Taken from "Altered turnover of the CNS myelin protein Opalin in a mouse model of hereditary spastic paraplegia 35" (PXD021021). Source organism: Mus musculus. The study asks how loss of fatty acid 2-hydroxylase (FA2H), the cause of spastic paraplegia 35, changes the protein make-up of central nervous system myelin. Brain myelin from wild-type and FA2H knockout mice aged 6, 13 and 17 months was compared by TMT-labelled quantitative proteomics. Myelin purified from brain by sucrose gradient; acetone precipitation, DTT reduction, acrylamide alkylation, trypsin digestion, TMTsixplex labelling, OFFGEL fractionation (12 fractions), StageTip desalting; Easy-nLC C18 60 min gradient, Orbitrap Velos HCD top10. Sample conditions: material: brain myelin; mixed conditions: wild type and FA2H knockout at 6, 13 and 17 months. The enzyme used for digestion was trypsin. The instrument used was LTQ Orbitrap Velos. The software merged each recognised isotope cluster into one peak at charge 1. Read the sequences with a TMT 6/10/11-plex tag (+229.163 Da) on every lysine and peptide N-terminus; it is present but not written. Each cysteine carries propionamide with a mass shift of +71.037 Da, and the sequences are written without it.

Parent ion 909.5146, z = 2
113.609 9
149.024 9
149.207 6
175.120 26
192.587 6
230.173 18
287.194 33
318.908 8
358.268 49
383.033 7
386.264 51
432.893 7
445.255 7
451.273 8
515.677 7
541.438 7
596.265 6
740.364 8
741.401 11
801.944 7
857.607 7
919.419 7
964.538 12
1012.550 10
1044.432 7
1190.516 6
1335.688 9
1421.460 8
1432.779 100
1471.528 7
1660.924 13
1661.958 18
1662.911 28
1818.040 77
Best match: GVPEELTGLLEYLR
Match probability: 99%
Close rivals: none
Modified residues: only the fixed ones; Error: +0.5 ppm; Bond coverage: 7 of 13; Protein match: Transient receptor potential cation channel subfamily V member 2 (Trpv2, Q9WTR1); Location: 82-95; Organism: Mus musculus; Neutral mass: 1817.015 Da
Labelled peaks:
1432.779,y12
1818.040,precursor
386.264,b2
358.268,a2
287.194,b1
175.120,y1
230.173,cleaved tag
964.538,y8
741.401,b5
1012.550,b8
451.273,y3